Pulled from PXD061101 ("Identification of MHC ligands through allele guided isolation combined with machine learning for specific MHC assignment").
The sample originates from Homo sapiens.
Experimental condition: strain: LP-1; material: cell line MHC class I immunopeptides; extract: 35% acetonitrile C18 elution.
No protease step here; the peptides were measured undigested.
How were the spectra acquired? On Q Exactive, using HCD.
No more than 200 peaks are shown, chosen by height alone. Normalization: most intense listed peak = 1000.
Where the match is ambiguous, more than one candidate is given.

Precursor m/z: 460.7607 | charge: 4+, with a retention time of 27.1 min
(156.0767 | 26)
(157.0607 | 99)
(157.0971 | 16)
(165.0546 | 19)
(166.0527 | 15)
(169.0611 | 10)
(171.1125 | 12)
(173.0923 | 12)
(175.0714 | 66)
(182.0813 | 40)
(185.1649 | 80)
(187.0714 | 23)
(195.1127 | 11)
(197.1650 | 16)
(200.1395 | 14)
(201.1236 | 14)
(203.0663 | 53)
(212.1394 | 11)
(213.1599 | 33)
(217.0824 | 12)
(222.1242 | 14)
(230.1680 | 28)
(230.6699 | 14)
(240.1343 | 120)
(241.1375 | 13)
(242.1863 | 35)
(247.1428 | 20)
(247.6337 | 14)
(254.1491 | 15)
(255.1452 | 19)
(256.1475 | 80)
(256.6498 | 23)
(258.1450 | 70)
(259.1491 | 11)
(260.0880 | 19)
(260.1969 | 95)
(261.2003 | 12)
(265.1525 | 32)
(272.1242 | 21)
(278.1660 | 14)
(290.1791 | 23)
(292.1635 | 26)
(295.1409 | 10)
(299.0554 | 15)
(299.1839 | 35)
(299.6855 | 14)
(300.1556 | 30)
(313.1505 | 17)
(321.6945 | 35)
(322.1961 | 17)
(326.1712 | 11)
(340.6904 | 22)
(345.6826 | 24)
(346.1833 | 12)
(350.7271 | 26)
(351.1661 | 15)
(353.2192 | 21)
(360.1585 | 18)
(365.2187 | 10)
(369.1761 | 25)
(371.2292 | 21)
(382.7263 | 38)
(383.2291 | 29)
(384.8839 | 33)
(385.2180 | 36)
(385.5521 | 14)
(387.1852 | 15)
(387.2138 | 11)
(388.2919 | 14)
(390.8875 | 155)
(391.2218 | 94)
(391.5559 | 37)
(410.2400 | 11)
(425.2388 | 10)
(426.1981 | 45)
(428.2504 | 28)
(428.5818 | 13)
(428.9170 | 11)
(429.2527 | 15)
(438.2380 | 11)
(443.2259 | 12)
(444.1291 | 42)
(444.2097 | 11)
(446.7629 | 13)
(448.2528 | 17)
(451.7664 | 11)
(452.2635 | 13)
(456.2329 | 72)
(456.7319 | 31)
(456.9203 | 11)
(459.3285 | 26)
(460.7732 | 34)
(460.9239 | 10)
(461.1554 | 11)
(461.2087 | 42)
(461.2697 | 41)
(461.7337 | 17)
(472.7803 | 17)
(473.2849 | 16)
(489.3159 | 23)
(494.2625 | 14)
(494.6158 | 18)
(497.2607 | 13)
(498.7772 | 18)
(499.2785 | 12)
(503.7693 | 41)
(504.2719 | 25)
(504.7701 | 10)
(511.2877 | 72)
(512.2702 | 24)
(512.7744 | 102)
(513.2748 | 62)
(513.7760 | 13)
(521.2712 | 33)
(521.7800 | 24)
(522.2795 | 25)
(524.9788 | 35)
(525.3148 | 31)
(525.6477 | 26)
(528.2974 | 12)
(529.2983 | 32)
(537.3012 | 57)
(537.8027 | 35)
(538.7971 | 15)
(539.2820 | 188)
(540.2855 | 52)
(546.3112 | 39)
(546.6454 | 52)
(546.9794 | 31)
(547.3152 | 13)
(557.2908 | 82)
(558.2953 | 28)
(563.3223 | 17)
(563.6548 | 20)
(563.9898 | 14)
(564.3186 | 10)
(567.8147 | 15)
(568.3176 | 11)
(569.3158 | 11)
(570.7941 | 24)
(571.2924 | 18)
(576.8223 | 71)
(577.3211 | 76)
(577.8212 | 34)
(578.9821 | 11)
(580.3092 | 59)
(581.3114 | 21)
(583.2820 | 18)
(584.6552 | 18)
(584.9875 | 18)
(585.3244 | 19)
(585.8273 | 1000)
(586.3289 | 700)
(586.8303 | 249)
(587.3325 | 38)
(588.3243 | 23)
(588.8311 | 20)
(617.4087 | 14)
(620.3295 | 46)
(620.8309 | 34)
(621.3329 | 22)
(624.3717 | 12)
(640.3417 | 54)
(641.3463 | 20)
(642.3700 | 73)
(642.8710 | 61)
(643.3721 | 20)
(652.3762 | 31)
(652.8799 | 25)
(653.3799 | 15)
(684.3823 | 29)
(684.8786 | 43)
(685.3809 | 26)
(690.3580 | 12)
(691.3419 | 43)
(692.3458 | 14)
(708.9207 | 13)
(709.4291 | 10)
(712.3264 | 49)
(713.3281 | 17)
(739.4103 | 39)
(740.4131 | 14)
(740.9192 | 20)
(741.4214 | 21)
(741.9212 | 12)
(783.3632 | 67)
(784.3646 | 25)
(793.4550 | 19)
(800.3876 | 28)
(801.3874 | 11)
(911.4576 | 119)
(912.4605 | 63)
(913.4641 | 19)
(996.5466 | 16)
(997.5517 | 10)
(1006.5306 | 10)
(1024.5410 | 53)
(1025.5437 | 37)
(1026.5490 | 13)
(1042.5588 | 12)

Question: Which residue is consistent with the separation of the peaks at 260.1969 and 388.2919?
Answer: The interval measures 128.0950 and matches lysine (K), residue mass 128.0950.

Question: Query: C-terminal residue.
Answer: Residue: lysine (K).

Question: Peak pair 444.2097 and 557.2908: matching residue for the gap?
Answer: Observed difference: 113.0811. Matching residue: leucine or isoleucine (L/I). Residue mass: 113.0841.

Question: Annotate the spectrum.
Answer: y2 at 260.1969; y3 at 388.2919; y4²⁺ at 230.1680; y8²⁺ at 472.7803; y9²⁺ at 537.3012; y10²⁺ at 585.8273; y10³⁺ at 390.8875; y11²⁺ at 642.3700; y14³⁺ at 528.2974; b2 at 258.1450; b3 at 387.1852; b4 at 444.2097; b5 at 557.2908; y2-H2O at 242.1863; y10-H2O²⁺ at 576.8223; b2-H2O at 240.1343; b3-H2O at 369.1761; b4-H2O at 426.1981; b5-H2O at 539.2820; a5 at 529.2983; internal EG-H2O at 169.0611; internal GI at 171.1125; internal EG at 187.0714; internal AK at 200.1395; internal EGI at 300.1556; internal KEGI at 428.2504; internal PERAE at 583.2820; internal PERAEE at 712.3264; y4²⁺ M+1 at 230.6699; b2-H2O M+1 at 241.1375; b2 M+1 at 259.1491; y2 M+1 at 261.2003; y10³⁺ M+1 at 391.2218; y10³⁺ M+2 at 391.5559; internal KEGI M+1 at 429.2527; y8²⁺ M+1 at 473.2849; y9²⁺ M+1 at 537.8027; b5-H2O M+1 at 540.2855; b5 M+1 at 558.2953; y10-H2O²⁺ M+1 at 577.3211; y10-H2O²⁺ M+2 at 577.8212; y10²⁺ M+1 at 586.3289; y10²⁺ M+2 at 586.8303; y10²⁺ M+3 at 587.3325; y11²⁺ M+1 at 642.8710; y11²⁺ M+2 at 643.3721; internal PERAEE M+1 at 713.3281

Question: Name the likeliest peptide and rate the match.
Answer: EKEGILPERAEEAKLK 0.99

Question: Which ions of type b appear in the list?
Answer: b2, b3, b4 and b5.

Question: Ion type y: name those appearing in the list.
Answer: y2, y3, y4, y8, y9, y10, y11 and y14.